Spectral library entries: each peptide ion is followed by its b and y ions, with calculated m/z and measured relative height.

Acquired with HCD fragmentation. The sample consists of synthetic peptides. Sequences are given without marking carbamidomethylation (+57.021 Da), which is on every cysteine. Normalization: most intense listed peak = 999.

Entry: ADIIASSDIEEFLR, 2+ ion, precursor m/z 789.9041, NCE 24
(1404.689, 5) [b13]
(1392.737, 6) [y12]
(1291.605, 15) [b12]
(1279.653, 206) [y11]
(1166.569, 999) [y10]
(1144.537, 14) [b11]
(1095.532, 818) [y9]
(1015.494, 16) [b10]
(1008.500, 307) [y8]
(921.468, 169) [y7]
(886.452, 28) [b9]
(806.441, 94) [y6]
(773.368, 44) [b8]
(696.872, 36) [y12(2+)]
(693.357, 137) [y5]
(658.341, 15) [b7]
(640.330, 146) [y11(2+)]
(583.788, 15) [y10(2+)]
(571.309, 61) [b6]
(564.314, 70) [y4]
(548.269, 13) [y9(2+)]
(484.277, 214) [b5]
(435.271, 67) [y3]
(413.239, 314) [b4]
(300.155, 671) [b3]
(288.203, 36) [y2]
(187.071, 17) [b2]
(175.119, 51) [y1]

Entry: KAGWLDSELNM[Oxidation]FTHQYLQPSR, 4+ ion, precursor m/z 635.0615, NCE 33
(1276.643, 15) [y10]
(1129.575, 34) [y9]
(1028.527, 71) [y8]
(1025.988, 14) [b17(2+)]
(1000.510, 54) [b9]
(991.457, 17) [y16(2+)]
(969.446, 37) [b16(2+)]
(933.944, 17) [y15(2+)]
(891.468, 128) [y7]
(890.428, 34) [y14(2+)]
(887.914, 58) [b15(2+)]
(887.426, 293) [b8]
(825.906, 157) [y13(2+)]
(823.885, 25) [b14(2+)]
(769.364, 367) [y12(2+)]
(763.410, 165) [y6]
(758.383, 121) [b7]
(712.343, 202) [y11(2+)]
(704.832, 11) [b12(2+)]
(671.351, 209) [b6]
(638.825, 171) [y10(2+)]
(631.298, 44) [b11(2+)]
(600.346, 184) [y5]
(565.291, 106) [y9(2+)]
(557.780, 18) [b10(2+)]
(556.324, 161) [b5]
(550.940, 12) [y13(3+)]
(514.767, 161) [y8(2+)]
(513.245, 26) [y12(3+)]
(500.759, 6) [b9(2+)]
(487.262, 337) [y4]
(475.231, 11) [y11(3+)]
(446.238, 7) [y7(2+)]
(443.240, 145) [b4]
(426.219, 19) [y10(3+)]
(379.695, 21) [b7(2+)]
(359.204, 999) [y3]
(336.179, 20) [b6(2+)]
(300.677, 8) [y5(2+)]
(262.151, 54) [y2]
(257.161, 27) [b3]
(244.135, 14) [y4(2+)]
(200.139, 41) [b2]
(180.106, 79) [y3(2+)]
(175.119, 228) [y1]

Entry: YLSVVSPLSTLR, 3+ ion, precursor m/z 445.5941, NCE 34
(872.520, 231) [y8]
(773.452, 491) [y7]
(686.420, 999) [y6]
(589.367, 598) [y5]
(486.298, 260) [y9(2+)]
(476.283, 697) [y4]
(463.255, 89) [b4]
(387.229, 43) [y7(2+)]
(364.187, 200) [b3]
(343.713, 363) [y6(2+)]
(288.203, 139) [y2]
(277.155, 298) [b2]
(175.119, 539) [y1]

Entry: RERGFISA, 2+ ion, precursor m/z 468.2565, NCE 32
(779.405, 164) [y7]
(759.426, 37) [b6]
(650.362, 270) [y6]
(646.342, 54) [b5]
(442.252, 78) [b3]
(423.733, 576) [b7(2+)]
(380.217, 324) [b6(2+)]
(323.675, 277) [b5(2+)]
(290.171, 41) [y3]
(286.151, 232) [b2]
(250.140, 117) [b4(2+)]
(177.087, 999) [y2]

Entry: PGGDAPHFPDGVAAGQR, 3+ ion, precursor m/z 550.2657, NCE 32
(1154.570, 20) [y11]
(1048.448, 18) [b11]
(1017.511, 81) [y10]
(870.443, 703) [y9]
(779.347, 69) [b8]
(776.369, 250) [y16(2+)]
(773.390, 118) [y8]
(747.858, 60) [y15(2+)]
(719.347, 20) [y14(2+)]
(661.834, 38) [y13(2+)]
(658.363, 260) [y7]
(632.279, 212) [b7]
(626.315, 105) [y12(2+)]
(609.781, 10) [b13(2+)]
(601.342, 29) [y6]
(577.789, 46) [y11(2+)]
(574.262, 11) [b12(2+)]
(524.728, 33) [b11(2+)]
(509.259, 81) [y10(2+)]
(502.273, 219) [y5]
(496.217, 67) [b10(2+)]
(495.220, 168) [b6]
(438.704, 7) [b9(2+)]
(435.725, 236) [y9(2+)]
(431.236, 105) [y4]
(398.167, 122) [b5]
(390.177, 194) [b8(2+)]
(360.199, 65) [y3]
(327.130, 83) [b4]
(316.643, 999) [b7(2+)]
(303.178, 11) [y2]
(212.103, 35) [b3]
(175.119, 86) [y1]
(155.081, 119) [b2]

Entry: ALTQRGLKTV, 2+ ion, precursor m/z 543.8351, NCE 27
(902.542, 289) [y8]
(868.536, 664) [b8]
(801.494, 71) [y7]
(740.441, 422) [b7]
(673.436, 32) [y6]
(627.357, 29) [b6]
(570.336, 67) [b5]
(517.334, 32) [y5]
(508.317, 77) [y9(2+)]
(485.296, 999) [b9(2+)]
(460.313, 8) [y4]
(451.775, 238) [y8(2+)]
(434.772, 175) [b8(2+)]
(401.251, 11) [y7(2+)]
(347.229, 128) [y3]
(286.176, 38) [b3]
(219.134, 372) [y2]
(185.128, 182) [b2]
(118.086, 15) [y1]

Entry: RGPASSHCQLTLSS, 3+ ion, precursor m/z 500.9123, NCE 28
(1094.516, 16) [b10]
(981.432, 20) [b9]
(853.373, 69) [b8]
(698.344, 129) [b13(2+)]
(693.343, 138) [b7]
(654.828, 222) [b12(2+)]
(598.285, 772) [b11(2+)]
(560.259, 8) [y10(2+)]
(556.284, 55) [b6]
(547.762, 822) [b10(2+)]
(491.220, 999) [b9(2+)]
(469.252, 21) [b5]
(427.190, 143) [b8(2+)]
(382.220, 21) [b4]
(347.175, 27) [b7(2+)]
(306.166, 22) [y3]
(214.130, 8) [b2]
(193.082, 570) [y2]

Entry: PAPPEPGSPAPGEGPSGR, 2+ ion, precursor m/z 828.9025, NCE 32
(1559.745, 1) [y17]
(1488.708, 7) [y16]
(1391.655, 49) [y15]
(1294.602, 13) [y14]
(1184.558, 1) [b13]
(1165.560, 125) [y13]
(1068.507, 8) [y12]
(1011.485, 6) [y11]
(924.453, 48) [y10]
(901.441, 3) [b10]
(827.401, 4) [y9]
(780.376, 10) [y17(2+)]
(756.363, 43) [y8]
(744.857, 999) [y16(2+)]
(733.352, 18) [b8]
(696.331, 34) [y15(2+)]
(659.311, 1) [y7]
(647.805, 6) [y14(2+)]
(602.289, 2) [y6]
(583.283, 55) [y13(2+)]
(506.246, 2) [y11(2+)]
(492.245, 16) [b5]
(473.247, 34) [y5]
(462.730, 6) [y10(2+)]
(416.225, 4) [y4]
(363.203, 4) [b4]
(266.150, 12) [b3]
(232.140, 2) [y2]
(175.119, 4) [y1]
(169.097, 45) [b2]